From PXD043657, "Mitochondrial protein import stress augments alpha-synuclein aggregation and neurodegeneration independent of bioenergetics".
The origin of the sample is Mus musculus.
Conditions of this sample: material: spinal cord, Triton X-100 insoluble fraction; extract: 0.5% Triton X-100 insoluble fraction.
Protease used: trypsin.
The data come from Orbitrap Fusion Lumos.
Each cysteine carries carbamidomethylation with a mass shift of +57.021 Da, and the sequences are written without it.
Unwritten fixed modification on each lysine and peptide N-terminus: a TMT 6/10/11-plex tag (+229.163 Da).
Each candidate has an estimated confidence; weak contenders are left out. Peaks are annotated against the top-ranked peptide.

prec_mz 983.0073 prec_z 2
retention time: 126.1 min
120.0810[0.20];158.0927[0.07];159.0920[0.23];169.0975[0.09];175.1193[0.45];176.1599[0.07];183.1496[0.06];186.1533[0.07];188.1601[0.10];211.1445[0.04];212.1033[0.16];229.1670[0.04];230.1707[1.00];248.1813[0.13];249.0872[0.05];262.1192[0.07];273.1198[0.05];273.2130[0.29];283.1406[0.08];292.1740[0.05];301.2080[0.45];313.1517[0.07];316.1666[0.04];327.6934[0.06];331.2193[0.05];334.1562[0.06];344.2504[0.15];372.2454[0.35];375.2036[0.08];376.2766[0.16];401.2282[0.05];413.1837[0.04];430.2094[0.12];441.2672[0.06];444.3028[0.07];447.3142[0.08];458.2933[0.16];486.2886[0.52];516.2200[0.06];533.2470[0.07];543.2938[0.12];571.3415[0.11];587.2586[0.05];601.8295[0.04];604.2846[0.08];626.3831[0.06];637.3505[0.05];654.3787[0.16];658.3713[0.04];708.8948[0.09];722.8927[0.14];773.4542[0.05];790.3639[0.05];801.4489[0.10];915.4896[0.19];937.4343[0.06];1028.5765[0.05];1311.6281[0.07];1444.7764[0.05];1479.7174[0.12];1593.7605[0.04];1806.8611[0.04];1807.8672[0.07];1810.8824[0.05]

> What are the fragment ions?
175.1193 is y1; 533.2470 is y4; 604.2846 is y5; 790.3639 is y6; 937.4343 is y7; 1311.6281 is y10; 1479.7174 is y12; 1593.7605 is y13; 301.2080 is b1; 372.2454 is b2; 486.2886 is b3; 654.3787 is b5; 801.4489 is b6; 915.4896 is b7; 1028.5765 is b8; 158.0927 is y1-NH3; 273.1198 is y2-NH3; 516.2200 is y4-NH3; 587.2586 is y5-NH3; 637.3505 is b5-NH3; 273.2130 is a1; 344.2504 is a2; 458.2933 is a3; 626.3831 is a5; 773.4542 is a6; 169.0975 is internal PA; 212.1033 is internal NP; 262.1192 is internal FN; 283.1406 is internal ANP; 316.1666 is internal PAF; 334.1562 is internal FW; 375.2036 is internal FNL; 430.2094 is internal NPAF; 543.2938 is internal PAFNL; 120.0810 is Imm-F; 159.0920 is Imm-W; 230.1707 is tag ion

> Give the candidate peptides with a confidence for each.
  AANPAFNLFWAGWDR | 0.99

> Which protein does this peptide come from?
Protease 1 (P15636, Achromobacter lyticus), residues 327 to 341.